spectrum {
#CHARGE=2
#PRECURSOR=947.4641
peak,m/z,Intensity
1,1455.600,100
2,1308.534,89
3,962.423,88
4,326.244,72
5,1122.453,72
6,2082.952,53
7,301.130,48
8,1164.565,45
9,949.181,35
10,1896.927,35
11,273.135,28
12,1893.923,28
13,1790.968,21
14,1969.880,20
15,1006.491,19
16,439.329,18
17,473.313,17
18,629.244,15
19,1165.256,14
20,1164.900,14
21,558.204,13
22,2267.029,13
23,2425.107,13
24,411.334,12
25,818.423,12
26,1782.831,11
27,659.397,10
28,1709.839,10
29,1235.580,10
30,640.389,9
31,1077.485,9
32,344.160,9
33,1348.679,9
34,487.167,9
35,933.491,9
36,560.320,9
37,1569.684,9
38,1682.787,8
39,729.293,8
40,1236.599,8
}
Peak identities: 962.423 = y8+, 1122.453 = y9+, 1308.534 = y10+, 1455.600 = y11+, 326.244 = b3+, 439.329 = b4+, 411.334 = a4+, 1893.923 = prec+, 473.313 = VLIF internal, 560.320 = LIFW internal
Possible peptides:
1. LVLIFWC[+57.0215]PDNC[+57.0215]EIKS (0.90)
PTMs: carbamidomethylation on C7 and carbamidomethylation on C11
Formula: C86H132N20O24S2
Intensity explained: 49%
Measured neutral mass: 1892.914 Da
Residues the ladder does not order: L1-L3, P8-S15

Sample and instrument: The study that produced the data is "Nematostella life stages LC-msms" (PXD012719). The biological source of the sample is Nematostella vectensis. The peptides result from digestion with trypsin. MS/MS acquired on Q Exactive. The software merged each recognised isotope cluster into one peak at charge 1.